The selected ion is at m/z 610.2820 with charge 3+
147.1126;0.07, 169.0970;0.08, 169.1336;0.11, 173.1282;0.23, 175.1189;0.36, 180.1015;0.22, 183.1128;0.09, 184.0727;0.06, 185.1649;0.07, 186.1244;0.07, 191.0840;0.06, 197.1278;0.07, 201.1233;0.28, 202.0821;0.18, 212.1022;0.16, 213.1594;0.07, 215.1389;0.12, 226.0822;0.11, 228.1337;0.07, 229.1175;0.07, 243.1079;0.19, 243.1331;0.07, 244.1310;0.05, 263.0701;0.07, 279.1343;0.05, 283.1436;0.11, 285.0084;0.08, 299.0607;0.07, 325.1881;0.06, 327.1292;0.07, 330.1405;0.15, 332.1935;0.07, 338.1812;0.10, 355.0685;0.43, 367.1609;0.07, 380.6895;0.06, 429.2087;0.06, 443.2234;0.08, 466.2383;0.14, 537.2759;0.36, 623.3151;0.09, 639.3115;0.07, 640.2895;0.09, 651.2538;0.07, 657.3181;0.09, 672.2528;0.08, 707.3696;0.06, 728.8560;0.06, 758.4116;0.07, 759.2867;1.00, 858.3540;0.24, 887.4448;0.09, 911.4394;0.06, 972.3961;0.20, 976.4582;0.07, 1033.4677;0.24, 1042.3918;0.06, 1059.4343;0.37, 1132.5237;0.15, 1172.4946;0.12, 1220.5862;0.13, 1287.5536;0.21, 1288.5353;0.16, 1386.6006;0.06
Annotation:
m/z 759.2867: y5
m/z 1059.4343: y8
m/z 537.2759: y4
m/z 175.1189: y1
m/z 201.1233: b2
m/z 858.3540: y6
m/z 173.1282: a2
m/z 1287.5536: y10
m/z 972.3961: y7
m/z 243.1079: int. NQ
m/z 202.0821: int. SN
m/z 330.1405: int. SNQ
m/z 466.2383: y3
m/z 338.1812: y2
m/z 183.1128: b2-H2O
m/z 640.2895: b6-NH3
m/z 657.3181: b6
m/z 443.2234: b4
m/z 229.1175: int. DL
m/z 228.1337: int. QV
m/z 639.3115: b6-H2O
m/z 184.0727: int. SN-H2O
m/z 1386.6006: y11
m/z 1042.3918: y8-NH3
m/z 429.2087: int. SNQV
Peptide call: ISNQVDLSNVC[Cysteinyl]AQYR
ID confidence: strong
PTMs: cysteinylation on C11; Formula: C74H121N23O27S2; Theoretical neutral mass: 1827.8244 Da; Mass error: -0.1 ppm; Intensity explained: 55%; Cleavages seen: 12 of 14; Protein match: Nuclear pore complex protein Nup155 (NUP155, O75694); Taxon: Homo sapiens; Observed mass: 1827.824 Da

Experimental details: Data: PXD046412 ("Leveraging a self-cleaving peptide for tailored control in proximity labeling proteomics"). Sample from Homo sapiens. enzyme=trypsin. Data acquired on Q Exactive HF. Where isotope peaks gave a fragment's charge, it was converted to its singly charged m/z.